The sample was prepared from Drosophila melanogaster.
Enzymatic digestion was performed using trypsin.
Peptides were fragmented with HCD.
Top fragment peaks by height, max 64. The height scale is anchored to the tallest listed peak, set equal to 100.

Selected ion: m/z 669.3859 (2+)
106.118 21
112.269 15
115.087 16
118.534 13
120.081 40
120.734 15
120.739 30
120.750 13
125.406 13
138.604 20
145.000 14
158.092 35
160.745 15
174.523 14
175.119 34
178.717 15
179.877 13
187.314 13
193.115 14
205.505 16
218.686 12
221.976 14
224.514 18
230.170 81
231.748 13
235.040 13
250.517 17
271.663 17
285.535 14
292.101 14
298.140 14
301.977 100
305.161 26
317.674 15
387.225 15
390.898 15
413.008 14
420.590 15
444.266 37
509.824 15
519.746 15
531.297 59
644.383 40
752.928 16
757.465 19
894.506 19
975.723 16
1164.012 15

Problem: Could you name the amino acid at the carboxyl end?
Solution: Arginine (R).

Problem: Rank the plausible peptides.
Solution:
* [TMT6plex]-VDSLLSTAFR: 0.98

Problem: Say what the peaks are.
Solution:
* 175.119 = y(1)
* 894.506 = y(8)
* 444.266 = b(2)
* 531.297 = b(3)
* 644.383 = b(4)
* 757.465 = b(5)
* 158.092 = y(1)-NH3
* 305.161 = y(2)-NH3
* 120.081 = imm F
* 230.170 = whole tag

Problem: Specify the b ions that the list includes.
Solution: b2, b3, b4 and b5.